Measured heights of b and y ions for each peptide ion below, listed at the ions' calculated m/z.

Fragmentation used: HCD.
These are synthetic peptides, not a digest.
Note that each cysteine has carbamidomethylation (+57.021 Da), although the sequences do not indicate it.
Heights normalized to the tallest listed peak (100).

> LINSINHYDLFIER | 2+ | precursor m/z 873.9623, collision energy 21
x=175.1190 y=43 "y1"
x=227.1754 y=9 "b2"
x=304.1616 y=15 "y2"
x=341.2183 y=23 "b3"
x=417.2456 y=13 "y3"
x=428.2504 y=27 "b4"
x=564.3140 y=15 "y4"
x=603.7988 y=10 "y9(2+)"
x=655.3774 y=13 "b6"
x=677.3981 y=64 "y5"
x=703.8568 y=33 "y11(2+)"
x=760.8782 y=100 "y12(2+)"
x=792.4250 y=57 "y6"
x=792.4363 y=57 "b7"
x=955.4883 y=53 "y7"
x=955.4996 y=53 "b8"
x=1070.5265 y=46 "b9"
x=1092.5472 y=49 "y8"
x=1183.6106 y=9 "b10"
x=1206.5902 y=93 "y9"
x=1319.6743 y=19 "y10"
x=1330.6790 y=16 "b11"
x=1406.7063 y=11 "y11"
x=1572.8057 y=25 "b13"

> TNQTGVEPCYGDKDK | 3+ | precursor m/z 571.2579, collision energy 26
x=147.1128 y=5 "y1"
x=216.0979 y=44 "b2"
x=262.1397 y=4 "y2"
x=344.1565 y=15 "b3"
x=363.1768 y=5 "y6(2+)"
x=390.2347 y=6 "y3"
x=445.2041 y=9 "b4"
x=491.7186 y=73 "y8(2+)"
x=502.2256 y=4 "b5"
x=505.2617 y=1 "y4"
x=556.2399 y=20 "y9(2+)"
x=562.2831 y=14 "y5"
x=601.2940 y=5 "b6"
x=605.7740 y=11 "y10(2+)"
x=634.2848 y=84 "y11(2+)"
x=684.8087 y=100 "y12(2+)"
x=725.3464 y=15 "y6"
x=730.3366 y=5 "b7"
x=748.8380 y=67 "y13(2+)"
x=805.8594 y=11 "y14(2+)"
x=885.3771 y=4 "y7"
x=982.4299 y=63 "y8"
x=1111.4724 y=9 "y9"
x=1267.5624 y=4 "y11"

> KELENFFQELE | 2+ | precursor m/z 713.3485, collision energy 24
x=148.0604 y=44 "y1"
x=258.1448 y=2 "b2"
x=261.1445 y=70 "y2"
x=371.2289 y=7 "b3"
x=381.1951 y=1 "b6(2+)"
x=390.1871 y=13 "y3"
x=454.7292 y=5 "b7(2+)"
x=500.2715 y=12 "b4"
x=518.2457 y=16 "y4"
x=518.7585 y=23 "b8(2+)"
x=583.2798 y=100 "b9(2+)"
x=614.3144 y=8 "b5"
x=639.8219 y=21 "b10(2+)"
x=665.3141 y=11 "y5"
x=761.3828 y=24 "b6"
x=812.3825 y=2 "y6"
x=908.4512 y=28 "b7"
x=926.4254 y=2 "y7"
x=1036.5098 y=33 "b8"
x=1055.4680 y=1 "y8"
x=1165.5524 y=88 "b9"
x=1278.6365 y=12 "b10"

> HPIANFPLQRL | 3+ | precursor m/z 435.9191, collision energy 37
x=132.1019 y=8 "y1"
x=235.1190 y=48 "b2"
x=288.2030 y=7 "y2"
x=313.7029 y=14 "y5(2+)"
x=348.2030 y=19 "b3"
x=416.2616 y=61 "y3"
x=419.2401 y=21 "b4"
x=529.3456 y=64 "y4"
x=533.2831 y=49 "b5"
x=626.3984 y=100 "y5"
x=680.3515 y=10 "b6"
x=773.4669 y=2 "y6"

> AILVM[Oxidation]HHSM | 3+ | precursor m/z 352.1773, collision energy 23
x=150.0583 y=2 "y1"
x=185.1284 y=11 "b2"
x=237.0903 y=4 "y2"
x=298.2125 y=1 "b3"
x=329.6254 y=4 "y5(2+)"
x=374.1493 y=5 "y3"
x=379.1596 y=16 "y6(2+)"
x=435.7017 y=100 "y7(2+)"
x=492.2437 y=17 "y8(2+)"
x=511.2082 y=4 "y4"
x=658.2436 y=19 "y5"
x=757.3120 y=9 "y6"
x=870.3961 y=1 "y7"

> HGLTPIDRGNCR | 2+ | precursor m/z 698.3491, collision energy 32
x=175.1190 y=42 "y1"
x=195.0876 y=75 "b2"
x=308.1717 y=50 "b3"
x=335.1496 y=9 "y2"
x=409.2194 y=50 "b4"
x=494.2431 y=15 "y8(2+)"
x=506.2140 y=43 "y4"
x=544.7669 y=11 "y9(2+)"
x=601.3090 y=16 "y10(2+)"
x=629.8197 y=49 "y11(2+)"
x=662.3151 y=100 "y5"
x=734.3832 y=81 "b7"
x=987.4789 y=18 "y8"

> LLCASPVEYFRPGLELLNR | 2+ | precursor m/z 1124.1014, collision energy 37
x=175.1190 y=74 "y1"
x=227.1754 y=34 "b2"
x=289.1619 y=13 "y2"
x=387.2061 y=50 "b3"
x=402.2459 y=7 "y3"
x=458.2432 y=9 "b4"
x=515.3300 y=44 "y4"
x=545.2752 y=8 "b5"
x=644.3726 y=7 "y5"
x=689.3855 y=36 "y11(2+)"
x=814.4781 y=6 "y7"
x=851.9674 y=18 "y14(2+)"
x=895.4834 y=19 "y15(2+)"
x=911.5309 y=100 "y8"
x=931.0020 y=12 "y16(2+)"
x=1011.0173 y=7 "y17(2+)"
x=1067.5593 y=7 "y18(2+)"
x=1336.6719 y=13 "b11"
x=1732.8727 y=11 "b15"
x=1845.9568 y=9 "b16"

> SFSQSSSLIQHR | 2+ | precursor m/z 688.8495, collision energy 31
x=175.1190 y=41 "y1"
x=235.1077 y=67 "b2"
x=312.1779 y=25 "y2"
x=322.1397 y=14 "b3"
x=440.2365 y=39 "y3"
x=450.1983 y=8 "b4"
x=553.3205 y=19 "y4"
x=571.7993 y=40 "y10(2+)"
x=645.3335 y=12 "y11(2+)"
x=666.4045 y=21 "y5"
x=753.4366 y=47 "y6"
x=840.4686 y=48 "y7"
x=927.5007 y=100 "y8"
x=1055.5592 y=19 "y9"
x=1142.5913 y=31 "y10"

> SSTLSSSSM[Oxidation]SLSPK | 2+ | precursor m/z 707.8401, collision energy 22
x=147.1128 y=21 "y1"
x=244.1656 y=80 "y2"
x=276.1190 y=23 "b3"
x=331.1976 y=61 "y3"
x=389.2031 y=21 "b4"
x=476.2351 y=16 "b5"
x=531.3137 y=7 "y5"
x=563.2672 y=6 "b6"
x=620.8081 y=30 "y12(2+)"
x=678.3491 y=7 "y6"
x=765.3811 y=18 "y7"
x=852.4131 y=28 "y8"
x=939.4452 y=56 "y9"
x=1026.4772 y=100 "y10"
x=1084.4827 y=10 "b11"
x=1139.5613 y=26 "y11"
x=1171.5148 y=25 "b12"

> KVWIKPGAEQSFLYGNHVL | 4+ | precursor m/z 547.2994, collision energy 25
x=132.1019 y=27 "y1"
x=228.1707 y=6 "b2"
x=231.1703 y=2 "y2"
x=270.1505 y=2 "y5(2+)"
x=328.2181 y=34 "b5(2+)"
x=351.6821 y=44 "y6(2+)"
x=368.2292 y=5 "y3"
x=408.8960 y=5 "b11(3+)"
x=414.2500 y=4 "b3"
x=482.2722 y=8 "y4"
x=505.2951 y=4 "b9(2+)"
x=527.3340 y=26 "b4"
x=539.2936 y=57 "y5"
x=569.3244 y=14 "b10(2+)"
x=612.8404 y=72 "b11(2+)"
x=652.6757 y=4 "b17(3+)"
x=685.6985 y=6 "b18(3+)"
x=686.3746 y=100 "b12(2+)"
x=702.3569 y=98 "y6"
x=742.9166 y=58 "b13(2+)"
x=815.4410 y=27 "y7"

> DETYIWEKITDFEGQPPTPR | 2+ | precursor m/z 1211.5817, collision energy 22
x=272.1717 y=13 "y2"
x=567.3250 y=100 "y5"
x=752.4050 y=24 "y7"
x=900.9494 y=13 "y15(2+)"
x=1028.5160 y=41 "y9"
x=1143.5430 y=16 "y10"
x=1154.0682 y=12 "y19(2+)"
x=1178.5729 y=33 "b9"
x=1244.5906 y=25 "y11"
x=1357.6747 y=17 "y12"
x=1394.6475 y=37 "b11"
x=1485.7697 y=11 "y13"
x=1670.7584 y=14 "b13"
x=1855.8385 y=25 "b15"

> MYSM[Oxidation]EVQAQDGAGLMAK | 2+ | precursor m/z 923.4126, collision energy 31
x=218.1499 y=57 "y2"
x=295.1111 y=28 "b2"
x=349.1904 y=46 "y3"
x=519.2960 y=50 "y5"
x=647.3545 y=81 "y7"
x=658.2211 y=25 "b5"
x=762.3815 y=46 "y8"
x=890.4400 y=27 "y9"
x=961.4772 y=100 "y10"
x=1089.5358 y=91 "y11"
x=1188.6041 y=47 "y12"